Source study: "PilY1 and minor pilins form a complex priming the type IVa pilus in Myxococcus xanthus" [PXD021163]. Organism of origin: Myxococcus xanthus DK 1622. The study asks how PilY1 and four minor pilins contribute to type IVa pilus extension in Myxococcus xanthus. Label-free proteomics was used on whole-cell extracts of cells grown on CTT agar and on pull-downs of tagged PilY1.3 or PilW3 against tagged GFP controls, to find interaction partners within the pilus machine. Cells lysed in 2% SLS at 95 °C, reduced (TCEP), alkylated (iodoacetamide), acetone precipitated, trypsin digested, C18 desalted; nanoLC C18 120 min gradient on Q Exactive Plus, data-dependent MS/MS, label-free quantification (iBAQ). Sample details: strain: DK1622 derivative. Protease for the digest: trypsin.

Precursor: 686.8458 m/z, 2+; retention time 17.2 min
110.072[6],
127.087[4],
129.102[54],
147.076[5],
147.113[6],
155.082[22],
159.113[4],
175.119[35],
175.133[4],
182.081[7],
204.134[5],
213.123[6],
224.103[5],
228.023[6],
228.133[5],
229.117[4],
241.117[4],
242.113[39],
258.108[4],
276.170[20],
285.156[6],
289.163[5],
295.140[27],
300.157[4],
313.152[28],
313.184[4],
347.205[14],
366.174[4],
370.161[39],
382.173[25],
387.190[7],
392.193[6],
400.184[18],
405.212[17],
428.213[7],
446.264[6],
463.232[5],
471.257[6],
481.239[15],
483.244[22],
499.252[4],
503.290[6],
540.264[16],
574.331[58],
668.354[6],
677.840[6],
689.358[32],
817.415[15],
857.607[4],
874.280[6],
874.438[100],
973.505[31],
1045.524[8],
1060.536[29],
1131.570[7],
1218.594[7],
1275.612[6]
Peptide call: PGSASVGQDAGVATR 0.99
Molecular formula: C55H93N19O22
Calculated mass: 1371.6743 Da
Mass error: +2.0 ppm
Intensity explained: 68%
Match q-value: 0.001
Protein match: 4-hydroxy-tetrahydrodipicolinate reductase (dapB, Q1CZV9)
Location: 36-50
Taxon: Myxococcus xanthus
Measured neutral mass: 1371.677 Da
Fragment ions: 175.119: y1 | 276.170: y2 | 347.205: y3 | 446.264: y4 | 503.290: y5 | 574.331: y6 | 689.358: y7 | 817.415: y8 | 874.438: y9 | 973.505: y10 | 1060.536: y11 | 1131.570: y12 | 1218.594: y13 | 1275.612: y14 | 155.082: b2 | 242.113: b3 | 313.152: b4 | 400.184: b5 | 499.252: b6 | 224.103: b3-18 | 295.140: b4-18 | 382.173: b5-18 | 481.239: b6-18 | 127.087: a2 | 285.156: a4 | 471.257: a6 | 677.840: precursor-18(2+) | 228.133: AGV internal